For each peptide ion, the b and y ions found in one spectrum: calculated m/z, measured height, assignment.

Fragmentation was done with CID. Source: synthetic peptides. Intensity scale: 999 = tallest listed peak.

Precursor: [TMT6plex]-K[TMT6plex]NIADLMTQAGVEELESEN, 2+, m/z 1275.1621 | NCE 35
587.4281  100 <b1>
591.2620  20 <y5>
701.4710  70 <b2>
720.3046  10 <y6>
737.4286  90 <b9 2+>
772.9471  130 <b10 2+>
801.4579  320 <b11 2+>
814.5551  150 <b3>
849.3472  20 <y7>
850.9921  210 <b12 2+>
885.5922  150 <b4>
915.5134  370 <b13 2+>
948.4156  20 <y8>
980.0347  839 <b14 2+>
1000.6191  989 <b5>
1005.4371  40 <y9>
1036.5768  509 <b15 2+>
1076.4742  60 <y10>
1101.0980  999 <b16 2+>
1113.7032  280 <b6>
1144.6140  280 <b17 2+>
1204.5328  50 <y11>
1209.1354  699 <b18 2+>
1244.7437  460 <b7>
1305.5804  30 <y12>
1345.7914  120 <b8>
1436.6210  20 <y13>
1473.8500  320 <b9>
1544.8871  340 <b10>
1549.7051  50 <y14>
1601.9086  100 <b11>
1700.9769  180 <b12>
1830.0195  80 <b13>
1959.0621  30 <b14>

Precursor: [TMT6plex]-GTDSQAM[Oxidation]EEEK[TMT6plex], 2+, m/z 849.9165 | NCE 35
376.2757  143 <y1>
503.2663  999 <b3>
505.3183  143 <y2>
634.3609  143 <y3>
789.3940  143 <b6>
1196.5667  428 <y8>

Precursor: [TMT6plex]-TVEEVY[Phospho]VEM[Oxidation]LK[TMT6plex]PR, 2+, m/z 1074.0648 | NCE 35
331.2179  130 <b1>
430.2863  350 <b2>
559.3289  779 <b3>
629.4296  739 <y3>
680.8485  10 <y8 2+>
688.3715  999 <b4>
730.3827  20 <y9 2+>
742.5137  350 <y4>
787.4399  849 <b5>
794.9040  20 <y10 2+>
859.4253  10 <y11 2+>
889.5491  689 <y5>
908.9595  170 <y12 2+>
938.4826  380 <b11 2+>
987.0090  260 <b12 2+>
1018.5917  410 <y6>
1030.4696  749 <b6>
1117.6600  280 <y7>
1129.5380  450 <b7>
1258.5806  749 <b8>
1360.6897  390 <y8>
1405.6160  170 <b9>
1459.7582  320 <y9>
1518.7001  380 <b10>
1588.8008  100 <y10>
1717.8434  160 <y11>
1816.9117  120 <y12>
1875.9579  649 <b11>
1973.0107  30 <b12>

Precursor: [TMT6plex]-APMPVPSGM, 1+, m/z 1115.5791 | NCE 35
391.1646  200 <y4>
398.2601  40 <b2>
529.3006  340 <b3>
587.2858  190 <y6>
626.3533  70 <b4>
718.3262  20 <y7>
725.4218  999 <b5>
815.3790  500 <y8>
909.5065  90 <b7>
966.5280  90 <b8>

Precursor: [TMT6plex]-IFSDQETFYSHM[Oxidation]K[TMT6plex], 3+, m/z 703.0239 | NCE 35
330.6887  571 <y3 2+>
343.2543  309 <b1>
374.2047  380 <y4 2+>
376.2757  951 <y1>
455.7363  214 <y5 2+>
490.3227  309 <b2>
523.3112  833 <y2>
529.2706  285 <y6 2+>
577.3547  190 <b3>
579.7944  428 <y7 2+>
644.3157  71 <y8 2+>
660.3701  690 <y3>
692.3817  738 <b4>
708.3450  285 <y9 2+>
747.4021  999 <y4>
765.8585  48 <y10 2+>
792.8802  761 <b11 2+>
809.3745  143 <y11 2+>
820.4402  547 <b5>
866.3979  428 <b12 2+>
882.9087  571 <y12 2+>
910.4654  547 <y5>
949.4828  975 <b6>
1050.5305  761 <b7>
1057.5338  143 <y6>
1158.5815  71 <y7>
1197.5989  738 <b8>
1360.6622  428 <b9>
1447.6943  428 <b10>

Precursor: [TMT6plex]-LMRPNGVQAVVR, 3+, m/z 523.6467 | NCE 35
175.1190  150 <y1>
274.1874  30 <y2>
315.7016  130 <b3 2+>
336.2136  10 <y6 2+>
343.2543  80 <b1>
364.2280  20 <b4 2+>
373.2558  90 <y3>
421.2494  30 <b5 2+>
444.2929  170 <y4>
449.7602  30 <b6 2+>
470.2722  40 <y9 2+>
474.2948  80 <b2>
499.2943  70 <b7 2+>
548.3227  10 <y10 2+>
563.3237  320 <b8 2+>
572.3515  290 <y5>
598.8422  899 <b9 2+>
613.8430  220 <y11 2+>
630.3959  20 <b3>
648.3764  999 <b10 2+>
671.4199  70 <y6>
697.9106  559 <b11 2+>
727.4486  10 <b4>
728.4413  90 <y7>
842.4843  30 <y8>
939.5370  110 <y9>
1196.6771  10 <b9>
1295.7455  10 <b10>

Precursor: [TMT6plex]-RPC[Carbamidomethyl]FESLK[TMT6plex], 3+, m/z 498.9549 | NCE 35
193.6393  29 <b1 2+>
242.1657  29 <b2 2+>
245.1835  29 <y2 2+>
322.1810  43 <b3 2+>
376.2757  757 <y1>
386.2713  114 <b1>
395.7152  71 <b4 2+>
460.2365  757 <b5 2+>
483.3241  71 <b2>
489.3598  628 <y2>
503.7525  86 <b6 2+>
555.2968  43 <y7 2+>
560.2946  114 <b7 2+>
576.3918  999 <y3>
705.4344  214 <y4>
790.4232  14 <b4>
852.5028  86 <y5>
919.4658  43 <b5>
1006.4977  14 <b6>
1109.5863  57 <y7>
1119.5818  29 <b7>

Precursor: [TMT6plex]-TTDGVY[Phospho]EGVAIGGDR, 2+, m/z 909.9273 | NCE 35
331.2179  30 <b1>
347.1674  10 <y3>
404.1888  120 <y4>
432.2656  60 <b2>
517.2729  100 <y5>
547.2925  849 <b3>
588.3100  140 <y6>
604.3140  40 <b4>
687.3784  40 <y7>
694.2981  10 <y13 2+>
703.3824  70 <b5>
744.3999  230 <y8>
873.4424  100 <y9>
946.4120  50 <b6>
1075.4546  110 <b7>
1116.4722  70 <y10>
1132.4761  40 <b8>
1215.5405  20 <y11>
1231.5446  100 <b9>
1272.5620  999 <y12>
1302.5817  80 <b10>
1387.5890  50 <y13>
1415.6656  110 <b11>
1472.6871  20 <b12>
1488.6366  40 <y14>
1529.7086  10 <b13>
1644.7356  90 <b14>

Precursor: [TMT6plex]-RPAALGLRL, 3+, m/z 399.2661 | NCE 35
369.7448  399 <b5 2+>
454.7976  599 <b7 2+>
458.3085  999 <y4>
571.3926  399 <y5>
642.4297  200 <y6>

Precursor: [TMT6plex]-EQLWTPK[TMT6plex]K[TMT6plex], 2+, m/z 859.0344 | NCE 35
359.2128  140 <b1>
376.2757  130 <y1>
466.3207  40 <y4 2+>
487.2714  360 <b2>
559.3604  60 <y5 2+>
600.3555  390 <b3>
615.9023  50 <y6 2+>
671.4002  140 <b7 2+>
679.9316  240 <y7 2+>
733.5336  50 <y2>
786.4348  460 <b4>
830.5864  999 <y3>
887.4824  470 <b5>
931.6341  559 <y4>
1117.7134  400 <y5>
1230.7975  140 <y6>
1341.7931  100 <b7>
1358.8561  100 <y7>

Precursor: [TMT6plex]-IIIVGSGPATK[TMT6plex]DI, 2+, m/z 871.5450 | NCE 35
343.2543  400 <b1>
456.3383  649 <b2>
569.4224  799 <b3>
604.3867  100 <y3>
668.4908  619 <b4>
700.4215  20 <y12 2+>
705.4344  120 <y4>
725.5123  270 <b5>
748.4843  230 <b11 2+>
776.4716  40 <y5>
805.9977  999 <b12 2+>
812.5443  250 <b6>
873.5243  20 <y6>
930.5458  330 <y7>
1017.5778  260 <y8>
1037.6556  40 <b9>
1074.5992  919 <y9>
1138.7034  40 <b10>
1173.6677  559 <y10>
1286.7517  320 <y11>
1399.8358  250 <y12>